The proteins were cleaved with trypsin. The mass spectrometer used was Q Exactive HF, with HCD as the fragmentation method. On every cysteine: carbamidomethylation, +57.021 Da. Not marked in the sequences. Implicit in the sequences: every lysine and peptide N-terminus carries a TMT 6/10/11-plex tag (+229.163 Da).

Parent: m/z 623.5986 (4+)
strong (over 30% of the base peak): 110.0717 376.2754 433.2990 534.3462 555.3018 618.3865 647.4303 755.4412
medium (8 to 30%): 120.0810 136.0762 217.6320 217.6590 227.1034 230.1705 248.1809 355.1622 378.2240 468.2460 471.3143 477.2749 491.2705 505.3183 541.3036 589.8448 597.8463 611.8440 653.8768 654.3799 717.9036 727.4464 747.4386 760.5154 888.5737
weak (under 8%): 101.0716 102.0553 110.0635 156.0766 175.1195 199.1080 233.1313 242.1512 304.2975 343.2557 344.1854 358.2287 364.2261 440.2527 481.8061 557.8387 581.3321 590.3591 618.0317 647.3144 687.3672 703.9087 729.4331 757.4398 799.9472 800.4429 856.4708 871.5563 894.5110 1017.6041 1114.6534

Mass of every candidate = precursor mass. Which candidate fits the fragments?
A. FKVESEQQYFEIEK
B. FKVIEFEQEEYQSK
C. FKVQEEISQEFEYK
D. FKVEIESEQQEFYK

A, i.e. FKVESEQQYFEIEK. Matches among the b and y ions: 8 for A, 1 for B, 1 for C and 2 for D.

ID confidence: almost certain, 99%
Marked peaks:
- y1, 376.2754
- b8++, 717.9036
- y2, 505.3183
- Imm-Y, 136.0762
- whole tag, 230.1705
- Imm-F, 120.0810
- y4, 747.4386
- b7++ 13C, 654.3799
- b6++, 589.8448
- b7++, 653.8768
- Imm-Q, 101.0716
- y5, 894.5110
- Imm-E, 102.0553
- b6-NH3++, 581.3321
- y4-H2O, 729.4331
- b4++, 481.8061
Likely interfering peptide: QLFHPEQLITGK, charge 3, m/z 623.71; its peaks: y2 433.2990, b2 471.3143, y3 534.3462, y4 647.4303, b4 755.4412, y5 760.5154, y6 888.5737